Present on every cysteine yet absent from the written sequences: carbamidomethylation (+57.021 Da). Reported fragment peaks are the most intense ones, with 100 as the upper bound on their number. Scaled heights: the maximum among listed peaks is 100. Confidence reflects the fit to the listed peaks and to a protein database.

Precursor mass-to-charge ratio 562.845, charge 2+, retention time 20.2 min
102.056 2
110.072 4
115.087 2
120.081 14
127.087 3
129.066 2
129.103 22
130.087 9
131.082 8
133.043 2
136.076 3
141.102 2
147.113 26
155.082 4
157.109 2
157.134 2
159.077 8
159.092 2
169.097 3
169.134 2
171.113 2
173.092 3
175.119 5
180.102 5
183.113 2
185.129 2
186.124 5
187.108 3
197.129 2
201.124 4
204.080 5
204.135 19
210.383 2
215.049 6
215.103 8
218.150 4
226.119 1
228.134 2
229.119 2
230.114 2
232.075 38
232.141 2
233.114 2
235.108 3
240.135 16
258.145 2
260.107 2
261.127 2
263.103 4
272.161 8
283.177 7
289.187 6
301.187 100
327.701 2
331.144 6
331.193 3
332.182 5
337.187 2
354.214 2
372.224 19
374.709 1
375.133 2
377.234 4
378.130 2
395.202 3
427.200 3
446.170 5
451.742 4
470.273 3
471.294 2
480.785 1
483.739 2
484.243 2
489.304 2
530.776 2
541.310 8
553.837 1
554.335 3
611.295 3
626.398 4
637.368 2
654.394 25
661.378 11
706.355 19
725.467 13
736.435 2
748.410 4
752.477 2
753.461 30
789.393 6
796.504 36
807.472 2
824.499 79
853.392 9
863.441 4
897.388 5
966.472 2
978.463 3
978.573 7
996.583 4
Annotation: 102.056 [Imm-E]; 127.087 [internal PG-CO]; 129.103 [y1-H2O]; 130.087 [y1-NH3]; 141.102 [internal AP-CO]; 147.113 [y1]; 155.082 [internal PG]; 157.134 [internal IA-CO]; 169.097 [internal AP]; 171.113 [internal VA]; 185.129 [internal IA]; 186.124 [y2-H2O]; 187.108 [y2-NH3]; 204.135 [y2]; 226.119 [internal APG]; 283.177 [y3-H2O]; 301.187 [y3]; 327.701 [b6^2+]; 354.214 [y4-H2O]; 372.224 [y4]; 377.234 [b7^2+]; 470.273 [b4]; 471.294 [y5]; 480.785 [b10-H2O^2+]; 541.310 [b5]; 553.837 [prec-H2O^2+]; 554.335 [prec-NH3^2+]; 626.398 [a6]; 637.368 [b6-NH3]; 654.394 [b6]; 725.467 [a7]; 736.435 [b7-NH3]; 753.461 [b7]; 796.504 [a8]; 807.472 [b8-NH3]; 824.499 [b8]; 978.573 [b10]
Sequence: RIAEAIVAPGK (99%)
Backbone bonds with an ion: 7 of 10; Order taken from the database: R1-E4
Probably co-isolated: FDDSPGGFKR, charge 2, m/z 563.27; its peaks: 175.119 [y1]; 263.103 [b2]; 378.130 [b3]; 661.378 [y6]; 748.410 [y7]; 863.441 [y8]; 978.463 [y9]

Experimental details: Taxonomy: Actinia fragacea. For digestion, trypsin was used. Setup: Q Exactive HF, HCD.